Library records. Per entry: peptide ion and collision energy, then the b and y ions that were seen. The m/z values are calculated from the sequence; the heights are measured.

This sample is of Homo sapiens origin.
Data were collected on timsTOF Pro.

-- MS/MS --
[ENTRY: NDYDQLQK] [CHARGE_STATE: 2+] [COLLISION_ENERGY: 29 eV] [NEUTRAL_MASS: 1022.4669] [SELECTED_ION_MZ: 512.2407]
m/z           Intensität    Zuordnung
388.255       59.4          y3
516.314       37.2          y4
631.341       22.8          y5
749.310       36.1          b6
794.404       100.0         y6
909.431       62.2          y7

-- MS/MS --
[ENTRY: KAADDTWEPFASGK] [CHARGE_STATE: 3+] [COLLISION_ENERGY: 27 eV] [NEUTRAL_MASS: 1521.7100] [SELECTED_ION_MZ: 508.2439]
m/z           Intensität    Zuordnung
204.134       53.5          y2
291.166       33.3          y3
362.203       21.1          y4
368.187       45.1          y7++
386.203       41.8          b4
461.227       41.8          y8++
501.230       47.9          b5
509.272       79.8          y5
602.278       32.4          b6
606.325       100.0         y6
735.367       25.8          y7
788.357       32.4          b7
917.400       23.9          b8
921.446       24.9          y8

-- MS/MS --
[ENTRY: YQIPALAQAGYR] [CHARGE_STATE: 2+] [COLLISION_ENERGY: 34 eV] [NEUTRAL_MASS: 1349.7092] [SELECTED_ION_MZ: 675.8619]
m/z           Intensität    Zuordnung
292.129       18.2          b2
395.204       27.1          y3
405.213       100.0         b3
466.241       17.2          y4
502.266       13.2          b4
594.299       21.9          y5
665.337       62.9          y6
686.387       17.6          b6
778.421       28.5          y7
849.458       30.1          y8
946.510       81.8          y9
1059.595      32.8          y10

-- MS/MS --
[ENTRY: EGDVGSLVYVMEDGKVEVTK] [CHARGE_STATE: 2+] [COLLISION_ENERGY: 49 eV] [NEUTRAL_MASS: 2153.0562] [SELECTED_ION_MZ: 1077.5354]
m/z           Intensität    Zuordnung
401.167       34.2          b4
458.188       40.8          b5
575.340       37.2          y5
658.304       100.0         b7
757.373       39.0          b8
760.456       53.7          y7
920.436       13.4          b9
1019.504      24.4          b10
1135.566      64.6          y10
1234.635      14.6          y11
1397.698      26.2          y12

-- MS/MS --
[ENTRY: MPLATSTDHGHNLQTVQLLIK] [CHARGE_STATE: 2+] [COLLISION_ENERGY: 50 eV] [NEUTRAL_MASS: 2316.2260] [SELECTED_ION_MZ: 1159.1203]
m/z           Intensität    Zuordnung
614.424       100.0         y5
814.540       33.7          y7
942.598       90.0          y8
954.435       100.0         b9
1169.725      86.2          y10

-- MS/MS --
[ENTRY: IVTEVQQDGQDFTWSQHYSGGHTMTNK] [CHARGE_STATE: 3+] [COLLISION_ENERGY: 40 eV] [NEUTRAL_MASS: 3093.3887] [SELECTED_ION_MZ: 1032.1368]
m/z           Intensität    Zuordnung
213.160       48.9          b2
314.207       63.1          b3
443.250       63.9          b4
493.244       72.2          y4
542.318       81.2          b5
594.292       33.1          y5
670.377       6.8           b6
724.323       91.0          y13++
788.372       36.1          y7
798.436       63.9          b7
845.393       60.2          y8
867.886       6.8           y15++
913.463       48.9          b8
932.425       69.9          y9
941.420       58.6          y16++
970.484       74.4          b9
998.934       98.5          y17++
1091.474      100.0         y19++
1095.489      15.8          y10
1098.543      31.6          b10
1148.987      61.7          y20++
1213.017      77.4          y21++
1277.046      78.2          y22++
1326.580      61.7          y23++
1391.102      8.3           y24++
1441.625      81.2          y25++
1447.638      31.6          y13

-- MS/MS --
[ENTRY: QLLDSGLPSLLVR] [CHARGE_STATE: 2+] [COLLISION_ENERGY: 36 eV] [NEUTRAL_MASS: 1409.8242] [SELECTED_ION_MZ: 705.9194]
m/z           Intensität    Zuordnung
242.150       100.0         b2
355.234       55.3          b3
500.355       48.7          y4
587.388       74.4          y5
684.440       63.8          y6
727.398       93.4          b7
797.524       57.2          y7
854.546       29.6          y8
941.578       54.0          y9
1056.605      29.0          y10
1169.689      42.8          y11

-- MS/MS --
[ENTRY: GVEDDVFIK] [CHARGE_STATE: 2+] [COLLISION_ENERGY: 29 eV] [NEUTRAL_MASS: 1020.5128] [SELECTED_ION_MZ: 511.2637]
m/z           Intensität    Zuordnung
260.197       39.4          y2
286.140       1.8           b3
401.167       14.4          b4
407.265       39.4          y3
506.334       24.2          y4
516.194       9.6           b5
615.262       15.6          b6
621.361       12.7          y5
736.388       34.3          y6
762.330       17.2          b7
865.430       100.0         y7
875.415       10.9          b8